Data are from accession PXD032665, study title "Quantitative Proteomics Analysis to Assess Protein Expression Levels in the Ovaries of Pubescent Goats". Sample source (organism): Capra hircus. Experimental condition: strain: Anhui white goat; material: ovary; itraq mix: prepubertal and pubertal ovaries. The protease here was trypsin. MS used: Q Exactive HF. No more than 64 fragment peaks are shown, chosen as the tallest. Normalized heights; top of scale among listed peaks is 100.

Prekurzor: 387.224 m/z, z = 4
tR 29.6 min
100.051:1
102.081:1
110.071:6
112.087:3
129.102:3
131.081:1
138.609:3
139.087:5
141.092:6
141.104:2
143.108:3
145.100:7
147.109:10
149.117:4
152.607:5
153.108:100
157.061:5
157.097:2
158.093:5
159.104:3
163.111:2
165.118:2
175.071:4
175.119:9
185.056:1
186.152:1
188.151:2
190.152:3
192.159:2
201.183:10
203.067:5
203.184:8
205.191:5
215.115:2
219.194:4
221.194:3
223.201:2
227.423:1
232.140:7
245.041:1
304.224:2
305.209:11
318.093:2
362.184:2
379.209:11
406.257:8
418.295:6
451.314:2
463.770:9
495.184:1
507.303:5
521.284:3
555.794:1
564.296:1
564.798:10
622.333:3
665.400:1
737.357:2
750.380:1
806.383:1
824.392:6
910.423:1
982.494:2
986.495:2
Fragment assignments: 379.209: y3, 564.798: y7++, 175.119: y1, 463.770: y5++, 406.257: y4++, 232.140: y2, 418.295: b1, 158.093: y1-NH3, 112.087: immonium R-NH3, 521.284: y6++, 362.184: y3-NH3, 215.115: y2-NH3, 318.093: internal SDD, 555.794: y7-H2O++
Rank 1: (itraq8)-ISDDK(itraq8)FGR, 99%
Molecular formula: C54[13C]14H112N18[15N]2O20
Intensity explained: 23%
Cleavages seen: 7 of 7
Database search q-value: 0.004
Source protein: Coatomer subunit delta (ARCN1, A0A452G5I4)
Position in protein: 304-311
Taxon: Capra hircus
Neutral mass: 1544.867 Da